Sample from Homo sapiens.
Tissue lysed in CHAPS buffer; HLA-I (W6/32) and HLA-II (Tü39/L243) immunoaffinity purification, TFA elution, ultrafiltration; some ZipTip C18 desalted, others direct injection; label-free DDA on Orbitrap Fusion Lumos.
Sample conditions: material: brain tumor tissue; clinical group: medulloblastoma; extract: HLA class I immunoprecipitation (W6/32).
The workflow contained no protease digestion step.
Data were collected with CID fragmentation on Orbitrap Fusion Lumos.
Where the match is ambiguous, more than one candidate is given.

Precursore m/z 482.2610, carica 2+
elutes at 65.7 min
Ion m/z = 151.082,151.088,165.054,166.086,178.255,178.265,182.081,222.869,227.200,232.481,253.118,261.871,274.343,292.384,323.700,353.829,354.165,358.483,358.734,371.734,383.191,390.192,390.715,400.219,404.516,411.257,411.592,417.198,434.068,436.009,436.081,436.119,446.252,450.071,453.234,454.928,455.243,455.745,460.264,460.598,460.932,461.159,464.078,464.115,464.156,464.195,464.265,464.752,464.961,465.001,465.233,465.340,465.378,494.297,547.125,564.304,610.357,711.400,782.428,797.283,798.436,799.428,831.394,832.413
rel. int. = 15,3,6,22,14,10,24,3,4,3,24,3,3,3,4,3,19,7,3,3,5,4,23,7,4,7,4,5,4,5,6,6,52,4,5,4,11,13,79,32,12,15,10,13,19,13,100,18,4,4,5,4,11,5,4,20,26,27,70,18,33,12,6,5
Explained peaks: y1 = 166.086, y2 = 253.118, y3 = 354.165, y5 = 564.304, b4 = 400.219, b6 = 610.357, b7 = 711.400, b8 = 798.436, b4-NH3 = 383.191, internal VTPI = 411.257
Top candidate: QAVTPITSF
Confidence: 0.95
Modified residues: none | Chemical formula: C44H70N10O14 | Cleavages seen: 4 of 8 | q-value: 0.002